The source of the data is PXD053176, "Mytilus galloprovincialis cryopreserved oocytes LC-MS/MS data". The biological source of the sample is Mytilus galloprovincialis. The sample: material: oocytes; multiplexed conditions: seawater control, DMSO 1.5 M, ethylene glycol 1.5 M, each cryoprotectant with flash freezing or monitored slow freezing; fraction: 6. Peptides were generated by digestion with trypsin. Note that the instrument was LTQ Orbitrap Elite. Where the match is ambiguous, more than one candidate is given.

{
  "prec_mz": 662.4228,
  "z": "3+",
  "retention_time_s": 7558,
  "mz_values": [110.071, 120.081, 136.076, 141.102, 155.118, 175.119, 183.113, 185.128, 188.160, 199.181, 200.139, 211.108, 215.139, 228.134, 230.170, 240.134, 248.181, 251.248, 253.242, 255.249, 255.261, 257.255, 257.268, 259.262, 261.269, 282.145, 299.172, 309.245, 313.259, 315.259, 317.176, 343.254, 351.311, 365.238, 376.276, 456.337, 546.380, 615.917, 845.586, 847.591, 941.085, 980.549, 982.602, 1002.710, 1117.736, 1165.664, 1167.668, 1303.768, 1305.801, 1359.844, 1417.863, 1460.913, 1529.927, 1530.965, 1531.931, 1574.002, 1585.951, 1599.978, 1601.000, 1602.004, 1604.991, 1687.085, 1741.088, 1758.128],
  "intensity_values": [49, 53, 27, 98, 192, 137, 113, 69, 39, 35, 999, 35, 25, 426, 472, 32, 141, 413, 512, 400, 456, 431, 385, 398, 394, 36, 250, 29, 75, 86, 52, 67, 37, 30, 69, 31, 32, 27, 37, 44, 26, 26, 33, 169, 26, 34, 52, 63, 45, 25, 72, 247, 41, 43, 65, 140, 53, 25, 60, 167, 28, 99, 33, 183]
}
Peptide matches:
* NIALITEIDK[+229.1629]LK[+229.1629]R, near certain
Monoisotopic mass: 1984.2450 Da
Neutral mass: 1984.247 Da
Annotation: {"175.119": "y1", "200.139": "a2", "211.108": "b2-NH3", "228.134": "b2", "230.170": "cleaved tag", "282.145": "b3-NH3", "299.172": "b3", "615.917": "y6++", "1002.710": "y4", "1117.736": "y5", "1460.913": "y8", "1574.002": "y9", "1687.085": "y10", "1741.088": "y11-NH3", "1758.128": "y11"}